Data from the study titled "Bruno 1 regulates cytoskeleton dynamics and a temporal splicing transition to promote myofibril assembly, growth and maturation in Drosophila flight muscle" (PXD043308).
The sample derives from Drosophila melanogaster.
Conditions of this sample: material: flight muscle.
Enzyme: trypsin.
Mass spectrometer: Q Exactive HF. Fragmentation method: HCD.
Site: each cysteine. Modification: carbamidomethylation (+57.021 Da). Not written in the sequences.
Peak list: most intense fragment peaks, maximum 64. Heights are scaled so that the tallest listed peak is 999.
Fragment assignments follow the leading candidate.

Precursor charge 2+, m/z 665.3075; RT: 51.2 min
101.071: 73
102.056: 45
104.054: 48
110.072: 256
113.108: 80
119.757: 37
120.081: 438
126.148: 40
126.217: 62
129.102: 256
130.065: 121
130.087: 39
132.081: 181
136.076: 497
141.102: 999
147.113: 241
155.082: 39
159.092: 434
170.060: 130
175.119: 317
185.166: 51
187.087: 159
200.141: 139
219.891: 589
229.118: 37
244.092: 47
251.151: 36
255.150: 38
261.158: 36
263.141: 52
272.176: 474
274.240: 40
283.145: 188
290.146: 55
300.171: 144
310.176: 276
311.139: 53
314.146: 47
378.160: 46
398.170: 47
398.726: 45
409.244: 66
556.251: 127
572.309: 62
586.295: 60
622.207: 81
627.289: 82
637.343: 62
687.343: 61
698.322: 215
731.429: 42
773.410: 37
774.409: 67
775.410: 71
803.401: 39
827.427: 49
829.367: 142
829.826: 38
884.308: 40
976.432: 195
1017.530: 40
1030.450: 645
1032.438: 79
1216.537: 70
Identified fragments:
147.11	y1 +K
310.18	y2 +Y
409.24	y3 +V
572.31	y4 +Y
687.34	y5 +D
1030.45	y9
1216.54	y10 +W
300.17	b2 +IW
129.10	y1-18
130.09	y1-17
272.18	a2
136.08	imm Y
159.09	imm W
Likeliest peptide: IWGGNDDYVYK 0.99
Monoisotopic mass: 1328.6037 Da | Mass error: -2.5 ppm | Cleavages seen: 7 of 10 | Residues the ladder does not order: G3-D6